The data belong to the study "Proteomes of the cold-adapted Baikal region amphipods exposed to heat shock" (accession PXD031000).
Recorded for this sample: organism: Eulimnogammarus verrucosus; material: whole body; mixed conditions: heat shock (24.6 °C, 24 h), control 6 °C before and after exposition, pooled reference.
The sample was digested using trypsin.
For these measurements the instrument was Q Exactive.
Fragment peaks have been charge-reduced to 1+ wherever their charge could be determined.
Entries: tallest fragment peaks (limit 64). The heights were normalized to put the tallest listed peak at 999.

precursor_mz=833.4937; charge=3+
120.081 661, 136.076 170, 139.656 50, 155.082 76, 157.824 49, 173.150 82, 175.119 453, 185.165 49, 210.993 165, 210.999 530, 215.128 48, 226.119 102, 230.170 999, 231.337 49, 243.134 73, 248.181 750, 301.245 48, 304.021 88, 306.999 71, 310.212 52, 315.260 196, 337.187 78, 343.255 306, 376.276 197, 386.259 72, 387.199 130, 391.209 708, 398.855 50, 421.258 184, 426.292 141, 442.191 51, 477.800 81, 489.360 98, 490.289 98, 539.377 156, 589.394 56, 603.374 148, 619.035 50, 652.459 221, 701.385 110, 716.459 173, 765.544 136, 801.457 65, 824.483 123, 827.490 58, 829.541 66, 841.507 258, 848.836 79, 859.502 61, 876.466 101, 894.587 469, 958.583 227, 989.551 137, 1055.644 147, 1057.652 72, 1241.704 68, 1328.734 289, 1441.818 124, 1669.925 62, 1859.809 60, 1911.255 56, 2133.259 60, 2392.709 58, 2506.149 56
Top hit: (+229.16)-LM(+15.99)LLLEVISGETLPK(+229.16)PDR 0.99
Monoisotopic mass: 2497.4595 Da | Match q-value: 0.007 | Stretches of unproven order: G10-E11, P14-K15, P16-D17
Identified fragments: 175.119 y1, 230.170 whole tag, 315.260 a1, 343.255 b1, 387.199 y3, 421.258 y5++, 426.292 b2-CH4SO, 477.800 y6++, 490.289 b2, 539.377 b3-CH4SO, 603.374 b3, 652.459 b4-CH4SO, 716.459 b4, 765.544 b5-CH4SO, 824.483 y5-NH3, 827.490 precursor-H2O+++, 829.541 b5, 841.507 y5, 894.587 b6-CH4SO, 958.583 b6, 1055.644 y7, 1057.652 b7, 1241.704 y9, 1328.734 y10, 1441.818 y11, 1669.925 y13